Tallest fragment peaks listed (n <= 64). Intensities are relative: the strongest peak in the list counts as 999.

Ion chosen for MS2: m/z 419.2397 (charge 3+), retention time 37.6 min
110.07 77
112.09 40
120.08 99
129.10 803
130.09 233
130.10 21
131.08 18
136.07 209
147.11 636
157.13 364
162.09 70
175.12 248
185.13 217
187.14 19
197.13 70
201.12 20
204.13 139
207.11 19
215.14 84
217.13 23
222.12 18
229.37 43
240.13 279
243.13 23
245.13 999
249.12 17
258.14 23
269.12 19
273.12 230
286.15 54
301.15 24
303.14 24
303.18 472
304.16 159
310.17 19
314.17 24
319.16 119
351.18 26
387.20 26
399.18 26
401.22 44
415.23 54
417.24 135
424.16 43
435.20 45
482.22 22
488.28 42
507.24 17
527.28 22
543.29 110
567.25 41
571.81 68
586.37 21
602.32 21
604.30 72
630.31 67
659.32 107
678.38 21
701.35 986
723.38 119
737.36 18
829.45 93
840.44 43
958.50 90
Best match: IAIEKPSVDQR (confidence 99%)
Mods: none; Error: +3.2 ppm; Explained intensity: 34%; Bonds covered: 8 of 10; From protein: FAD:protein FMN transferase (apbE, A5F5Y3); Order taken from the database: S7-D9
Annotation: 112.09: imm. R-NH3, 157.13: a2, 175.12: y1, 185.13: b2, 286.15: y2-NH3, 303.18: y2, 314.17: int AIE, 351.18: y6^2, 399.18: int PSVD, 415.23: y7^2, 571.81: y10^2, 604.30: y5, 701.35: y6, 829.45: y7, 958.50: y8

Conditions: The sample was prepared from Vibrio cholerae O1 biovar El Tor str. N16961. Sample details: material: cell lysate immunoprecipitate; genotype: wild type with SPA-tagged vcdP over-expression plasmid; treatment: anti-FLAG pull-down; medium: LB; time: mid-log phase. The peptides come from proteins digested with trypsin. Spectra from Q Exactive Plus, fragmentation method HCD.